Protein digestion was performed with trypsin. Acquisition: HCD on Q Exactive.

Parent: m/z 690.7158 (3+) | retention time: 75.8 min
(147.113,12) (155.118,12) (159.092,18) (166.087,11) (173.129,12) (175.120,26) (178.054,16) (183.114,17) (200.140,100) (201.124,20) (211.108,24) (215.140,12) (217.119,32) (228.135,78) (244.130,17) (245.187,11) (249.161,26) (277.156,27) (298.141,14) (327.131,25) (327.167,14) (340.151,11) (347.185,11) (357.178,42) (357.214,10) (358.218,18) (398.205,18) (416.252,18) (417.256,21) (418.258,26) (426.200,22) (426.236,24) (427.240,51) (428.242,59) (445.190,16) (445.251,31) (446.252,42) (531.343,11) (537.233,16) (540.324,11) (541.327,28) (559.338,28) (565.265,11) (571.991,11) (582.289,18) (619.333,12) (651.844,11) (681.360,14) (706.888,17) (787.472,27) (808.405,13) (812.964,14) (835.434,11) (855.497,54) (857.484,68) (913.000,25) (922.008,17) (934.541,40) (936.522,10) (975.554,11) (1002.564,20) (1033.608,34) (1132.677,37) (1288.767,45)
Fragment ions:
y1 +K	147.113
y7	787.472
y8 +F	934.541
y9 +V	1033.608
y10 +V	1132.677
y12 +GV	1288.767
y16 2+	857.484
y16 3+	571.991
y17 2+ +E	922.008
b2 +NL	228.135
b3 +E	357.178
y6-NH3 2+	357.214
y17-H2O 2+	913.000
b2-NH3	211.108
b3-NH3	340.151
a2	200.140
internal PDN	327.131
internal PDNV	426.200
internal PDNVGV	582.289
Likeliest peptide: NLEPDNVGVVVFGNDKLIK (0.90)
Molecular formula: C93H152N24O29 | Monoisotopic mass: 2069.1157 Da | Mass error: +4.8 ppm | Share of listed intensity explained: 41% | Bond coverage: 8 of 18 | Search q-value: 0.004 | Measured neutral mass: 2069.126 Da | Termini: one end was not made by the enzyme